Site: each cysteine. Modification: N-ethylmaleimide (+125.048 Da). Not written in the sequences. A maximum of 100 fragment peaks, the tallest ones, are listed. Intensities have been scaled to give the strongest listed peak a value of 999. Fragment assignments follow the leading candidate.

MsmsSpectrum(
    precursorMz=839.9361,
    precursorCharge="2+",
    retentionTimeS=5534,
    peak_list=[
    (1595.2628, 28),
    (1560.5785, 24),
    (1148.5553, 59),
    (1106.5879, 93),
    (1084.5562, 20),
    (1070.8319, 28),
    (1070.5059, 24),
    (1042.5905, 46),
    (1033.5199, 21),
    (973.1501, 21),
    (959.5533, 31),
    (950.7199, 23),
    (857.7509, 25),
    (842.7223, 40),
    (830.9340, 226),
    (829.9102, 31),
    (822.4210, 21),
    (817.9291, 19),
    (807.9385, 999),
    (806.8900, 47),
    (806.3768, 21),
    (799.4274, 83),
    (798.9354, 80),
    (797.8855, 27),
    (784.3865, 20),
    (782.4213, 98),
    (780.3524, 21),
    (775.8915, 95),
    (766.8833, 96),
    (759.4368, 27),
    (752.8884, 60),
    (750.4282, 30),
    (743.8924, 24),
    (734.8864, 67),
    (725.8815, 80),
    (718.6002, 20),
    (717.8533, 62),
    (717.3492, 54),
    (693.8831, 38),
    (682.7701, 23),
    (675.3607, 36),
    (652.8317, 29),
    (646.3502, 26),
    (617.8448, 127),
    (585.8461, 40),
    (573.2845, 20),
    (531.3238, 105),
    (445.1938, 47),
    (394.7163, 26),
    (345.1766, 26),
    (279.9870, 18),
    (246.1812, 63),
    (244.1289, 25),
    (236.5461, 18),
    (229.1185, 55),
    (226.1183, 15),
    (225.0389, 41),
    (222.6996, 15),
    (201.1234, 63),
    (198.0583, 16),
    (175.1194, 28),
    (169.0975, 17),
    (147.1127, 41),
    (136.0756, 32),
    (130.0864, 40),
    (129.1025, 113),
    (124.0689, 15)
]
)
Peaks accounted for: 129.1025 is y1-H2O, 130.0864 is y1-NH3, 147.1127 is y1, 201.1234 is a2, 229.1185 is b2, 246.1812 is y2, 345.1766 is int TDK, 445.1938 is b4, 531.3238 is y4, 573.2845 is b5, 585.8461 is y10-CH4SO 2+, 617.8448 is y10 2+, 646.3502 is y5, 652.8317 is b11 2+, 675.3607 is y11 2+, 693.8831 is y12-CH4SO 2+, 717.3492 is b12 2+, 717.8533 is b12 2+ isotope, 725.8815 is y12 2+, 750.4282 is y13-CH4SO 2+, 759.4368 is y6, 766.8833 is b13 2+, 782.4213 is y13 2+, 807.9385 is precursor-CH4SO 2+, 830.9340 is precursor-H2O 2+, 959.5533 is y8, 1033.5199 is b9, 1042.5905 is y9-CH4SO, 1084.5562 is b10-CH4SO, 1106.5879 is y9, 1148.5553 is b10
Likeliest peptide: DITDKM(ox)SLLDREVK
Assignment confidence: confident
Mods: oxidation on M6; Mass error: -1.8 ppm; Explained intensity: 71%; Backbone bonds with an ion: 12 of 13; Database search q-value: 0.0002; Residues whose order the peaks leave open: S7-L8

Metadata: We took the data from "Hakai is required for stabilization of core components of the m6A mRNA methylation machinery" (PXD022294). Species of origin: Drosophila melanogaster. Recorded for this sample: strain: S2R+; material: cells; genotype: control knockdown (lacZ dsRNA). enzyme=trypsin. Data were collected with HCD fragmentation on Q Exactive Plus.